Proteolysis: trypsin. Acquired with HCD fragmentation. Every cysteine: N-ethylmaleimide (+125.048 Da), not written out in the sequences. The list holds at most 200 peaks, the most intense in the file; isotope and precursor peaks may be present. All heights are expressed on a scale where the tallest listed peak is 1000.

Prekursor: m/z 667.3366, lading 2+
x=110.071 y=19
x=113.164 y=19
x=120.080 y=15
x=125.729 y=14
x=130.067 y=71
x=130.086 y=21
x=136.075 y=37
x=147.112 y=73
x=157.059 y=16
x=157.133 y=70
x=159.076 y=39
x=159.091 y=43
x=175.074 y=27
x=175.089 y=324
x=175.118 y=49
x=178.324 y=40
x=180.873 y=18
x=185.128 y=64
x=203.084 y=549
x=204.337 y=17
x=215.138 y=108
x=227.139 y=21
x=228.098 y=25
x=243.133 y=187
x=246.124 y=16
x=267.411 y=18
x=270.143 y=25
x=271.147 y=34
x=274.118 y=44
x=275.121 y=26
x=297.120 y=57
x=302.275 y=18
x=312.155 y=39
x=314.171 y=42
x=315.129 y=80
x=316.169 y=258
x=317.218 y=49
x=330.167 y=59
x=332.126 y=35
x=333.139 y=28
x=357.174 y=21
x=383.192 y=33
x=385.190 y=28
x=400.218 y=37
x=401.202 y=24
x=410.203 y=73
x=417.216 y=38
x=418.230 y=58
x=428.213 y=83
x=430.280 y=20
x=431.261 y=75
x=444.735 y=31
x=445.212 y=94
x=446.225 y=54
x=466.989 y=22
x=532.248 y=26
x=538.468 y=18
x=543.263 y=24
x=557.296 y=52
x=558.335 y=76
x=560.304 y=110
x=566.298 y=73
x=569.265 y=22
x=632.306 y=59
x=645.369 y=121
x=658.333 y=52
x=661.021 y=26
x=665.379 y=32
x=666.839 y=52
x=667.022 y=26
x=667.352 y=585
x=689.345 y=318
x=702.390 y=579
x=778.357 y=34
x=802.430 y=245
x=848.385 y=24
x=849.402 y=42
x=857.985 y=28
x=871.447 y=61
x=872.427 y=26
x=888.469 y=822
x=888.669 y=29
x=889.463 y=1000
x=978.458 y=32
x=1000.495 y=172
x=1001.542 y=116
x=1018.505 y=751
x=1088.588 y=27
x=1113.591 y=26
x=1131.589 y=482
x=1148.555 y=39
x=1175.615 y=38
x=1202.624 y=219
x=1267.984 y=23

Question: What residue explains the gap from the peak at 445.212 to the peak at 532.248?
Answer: A gap of 87.036 fits serine (S), residue mass 87.032.

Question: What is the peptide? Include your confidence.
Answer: MALESLEENGIK (secure, 99%)

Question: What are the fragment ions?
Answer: 130.086 y1-NH3, 147.112 y1, 157.133 int AL-CO, 175.089 a2, 185.128 int AL, 203.084 b2, 215.138 int LE-CO, 243.133 int LE, 312.155 int LES-H2O, 314.171 int ALE, 316.169 b3, 317.218 y3, 330.167 int LES, 401.202 int ALES, 417.216 a4, 431.261 y4, 445.212 b4, 532.248 b5, 557.296 y10-H2O++, 560.304 y5, 566.298 y10++, 658.333 parent-H2O++, 689.345 y6, 802.430 y7, 871.447 y8-H2O, 889.463 y8, 1000.495 y9-H2O, 1018.505 y9, 1131.589 y10, 1202.624 y11
Apparently also in the isolation window: ASSSLWGSGAAALR, 2+, precursor 667.35. Ions: 159.076 b2, 175.118 y1, 333.139 b4, 430.280 y4, 446.225 b5, 558.335 y6, 632.306 b6, 645.369 y7, 702.390 y8, 888.469 y9, 1088.588 y11, 1175.615 y12